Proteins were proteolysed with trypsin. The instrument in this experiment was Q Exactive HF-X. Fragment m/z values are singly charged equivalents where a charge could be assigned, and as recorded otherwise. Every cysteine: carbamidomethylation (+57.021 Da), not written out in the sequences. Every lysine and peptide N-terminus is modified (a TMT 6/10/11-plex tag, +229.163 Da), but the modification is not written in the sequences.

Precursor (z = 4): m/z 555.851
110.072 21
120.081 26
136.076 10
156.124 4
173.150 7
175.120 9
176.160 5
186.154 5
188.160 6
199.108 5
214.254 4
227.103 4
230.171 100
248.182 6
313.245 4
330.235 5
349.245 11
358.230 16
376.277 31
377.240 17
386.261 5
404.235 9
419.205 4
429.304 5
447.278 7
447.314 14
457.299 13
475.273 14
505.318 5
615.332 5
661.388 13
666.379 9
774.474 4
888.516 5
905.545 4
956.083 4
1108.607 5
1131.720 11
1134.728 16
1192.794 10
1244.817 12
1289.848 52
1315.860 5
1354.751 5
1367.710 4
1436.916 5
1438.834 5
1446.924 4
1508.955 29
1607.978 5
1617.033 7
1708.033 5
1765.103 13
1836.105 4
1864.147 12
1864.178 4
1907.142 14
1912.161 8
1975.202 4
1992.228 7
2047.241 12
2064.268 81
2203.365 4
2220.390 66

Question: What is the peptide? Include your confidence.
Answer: QVFGILKAPFREK, secure

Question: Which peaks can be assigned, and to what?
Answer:
tag ion 230.171
precursor 2220.390
y1 376.277
immonium F 120.081
b1 358.230
b2 457.299
b4 661.388
b7 1244.817
y10 1617.033
b8 1315.860
a1 330.235
y2 505.318
y5-NH3 888.516
a2 429.304
b5 774.474
y5 905.545
y8 1446.924

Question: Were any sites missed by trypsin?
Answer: No cut occurred after K7 and R11, so the count is 2.

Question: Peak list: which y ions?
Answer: y1, y2, y5, y8 and y10.